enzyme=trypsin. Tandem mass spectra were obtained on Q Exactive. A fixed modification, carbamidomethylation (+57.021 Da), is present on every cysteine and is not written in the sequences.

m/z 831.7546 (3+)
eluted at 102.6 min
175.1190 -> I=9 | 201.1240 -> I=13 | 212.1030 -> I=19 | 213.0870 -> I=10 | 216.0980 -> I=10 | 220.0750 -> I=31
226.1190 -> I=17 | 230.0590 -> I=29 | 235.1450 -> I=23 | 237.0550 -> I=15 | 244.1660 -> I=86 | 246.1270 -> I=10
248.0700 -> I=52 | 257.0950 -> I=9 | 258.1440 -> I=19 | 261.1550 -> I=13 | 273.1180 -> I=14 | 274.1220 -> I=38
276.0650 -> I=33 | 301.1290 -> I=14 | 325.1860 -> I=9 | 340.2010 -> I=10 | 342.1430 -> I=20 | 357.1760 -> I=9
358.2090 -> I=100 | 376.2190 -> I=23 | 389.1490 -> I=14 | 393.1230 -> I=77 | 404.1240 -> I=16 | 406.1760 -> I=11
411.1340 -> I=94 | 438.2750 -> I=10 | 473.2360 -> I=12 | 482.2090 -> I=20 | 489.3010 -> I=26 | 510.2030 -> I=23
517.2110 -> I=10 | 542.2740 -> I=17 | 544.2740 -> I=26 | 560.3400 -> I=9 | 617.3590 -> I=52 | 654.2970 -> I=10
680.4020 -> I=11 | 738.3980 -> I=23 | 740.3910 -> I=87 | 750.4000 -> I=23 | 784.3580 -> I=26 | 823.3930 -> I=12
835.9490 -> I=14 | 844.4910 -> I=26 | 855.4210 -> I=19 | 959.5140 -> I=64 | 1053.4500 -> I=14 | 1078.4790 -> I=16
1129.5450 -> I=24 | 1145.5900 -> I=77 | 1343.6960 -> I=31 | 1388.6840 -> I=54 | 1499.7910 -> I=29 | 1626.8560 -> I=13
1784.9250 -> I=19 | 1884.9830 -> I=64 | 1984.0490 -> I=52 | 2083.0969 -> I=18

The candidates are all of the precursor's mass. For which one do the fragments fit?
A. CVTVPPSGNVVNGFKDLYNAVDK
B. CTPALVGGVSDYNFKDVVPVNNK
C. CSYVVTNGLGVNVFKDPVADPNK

The answer is CSYVVTNGLGVNVFKDPVADPNK, option C. Matches among the b and y ions: 1 for A, 1 for B and 14 for C.

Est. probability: 99%
Marked peaks: 358.21 (y3), 411.13 (b3), 740.39 (y7), 393.12 (b3-H2O), 1884.98 (y18), 248.07 (b2), 1984.05 (y19), 1343.70 (y12), 220.08 (a2), 1499.79 (y14), 230.06 (b2-H2O), 544.27 (y5), 750.40 (y14²⁺), 510.20 (b4), 482.21 (a4), 855.42 (y8), 212.10 (int(PN)), 273.12 (int(TNG)), 261.16 (y2), 201.12 (int(VT)), 473.24 (y4), 340.20 (y3-H2O), 213.09 (int(DP)), 216.10 (int(TN))
Further peaks fit a co-eluting peptide: ICDQWDNLGALTQK/2 at m/z 831.40, with 274.12 (b2), 376.22 (y3), 389.15 (b3), 489.30 (y4), 517.21 (b4), 560.34 (y5), 617.36 (y6), 844.49 (y8), 959.51 (y9), 1145.59 (y10), 1388.68 (y12)